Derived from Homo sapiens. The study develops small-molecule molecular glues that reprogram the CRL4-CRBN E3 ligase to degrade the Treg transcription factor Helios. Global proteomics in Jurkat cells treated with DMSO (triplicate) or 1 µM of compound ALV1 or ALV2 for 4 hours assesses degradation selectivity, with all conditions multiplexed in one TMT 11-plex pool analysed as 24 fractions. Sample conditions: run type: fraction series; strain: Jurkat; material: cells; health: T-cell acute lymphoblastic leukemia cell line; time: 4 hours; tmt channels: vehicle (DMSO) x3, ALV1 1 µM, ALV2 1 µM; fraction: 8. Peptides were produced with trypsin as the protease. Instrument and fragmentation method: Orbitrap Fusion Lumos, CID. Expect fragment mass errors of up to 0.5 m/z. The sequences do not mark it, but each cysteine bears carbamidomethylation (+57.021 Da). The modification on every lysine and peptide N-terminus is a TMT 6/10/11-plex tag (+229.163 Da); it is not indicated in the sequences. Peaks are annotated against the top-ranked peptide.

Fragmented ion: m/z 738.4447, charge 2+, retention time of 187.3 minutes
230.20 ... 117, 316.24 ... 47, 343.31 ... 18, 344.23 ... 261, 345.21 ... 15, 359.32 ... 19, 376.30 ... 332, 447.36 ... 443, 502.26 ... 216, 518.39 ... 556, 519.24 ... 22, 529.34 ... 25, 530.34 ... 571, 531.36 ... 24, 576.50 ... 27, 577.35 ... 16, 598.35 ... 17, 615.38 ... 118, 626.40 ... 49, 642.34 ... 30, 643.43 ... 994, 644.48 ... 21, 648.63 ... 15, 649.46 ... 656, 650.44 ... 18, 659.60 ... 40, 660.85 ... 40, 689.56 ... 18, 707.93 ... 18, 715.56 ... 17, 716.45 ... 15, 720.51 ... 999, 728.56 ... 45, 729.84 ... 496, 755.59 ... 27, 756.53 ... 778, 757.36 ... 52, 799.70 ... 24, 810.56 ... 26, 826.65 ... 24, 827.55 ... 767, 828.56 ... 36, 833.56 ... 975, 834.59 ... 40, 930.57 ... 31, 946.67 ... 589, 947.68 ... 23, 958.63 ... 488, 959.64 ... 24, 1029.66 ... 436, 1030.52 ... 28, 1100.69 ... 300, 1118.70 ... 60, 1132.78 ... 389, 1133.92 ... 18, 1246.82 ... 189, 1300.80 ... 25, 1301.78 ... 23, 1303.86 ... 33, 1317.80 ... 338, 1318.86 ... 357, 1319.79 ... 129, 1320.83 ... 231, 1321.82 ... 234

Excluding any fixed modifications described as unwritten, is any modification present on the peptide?
None.

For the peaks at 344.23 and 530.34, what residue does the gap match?
The gap is 186.11, which matches tryptophan (W), residue mass 186.08.

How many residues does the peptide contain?
9 residues.

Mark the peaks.
376.30 y1, 447.36 y2, 518.39 y3, 649.46 y4, 720.51 y5, 833.56 y6, 946.67 y7, 1132.78 y8, 344.23 b1, 530.34 b2, 643.43 b3, 756.53 b4, 827.55 b5, 958.63 b6, 1029.66 b7, 1100.69 b8, 359.32 y1-NH3, 626.40 b3-NH3, 810.56 b5-NH3, 316.24 a1, 502.26 a2, 615.38 a3, 728.56 a4, 930.57 a6, 729.84 prec-H2O++, 519.24 y3 13C, 531.36 b2 13C, 644.48 b3 13C, 650.44 y4 13C, 757.36 b4 13C, 828.56 b5 13C, 834.59 y6 13C, 947.68 y7 13C, 959.64 b6 13C, 1030.52 b7 13C, 1133.92 y8 13C

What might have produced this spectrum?
NWLLAMAAK - 99%

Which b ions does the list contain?
b1, b2, b3, b4, b5, b6, b7 and b8.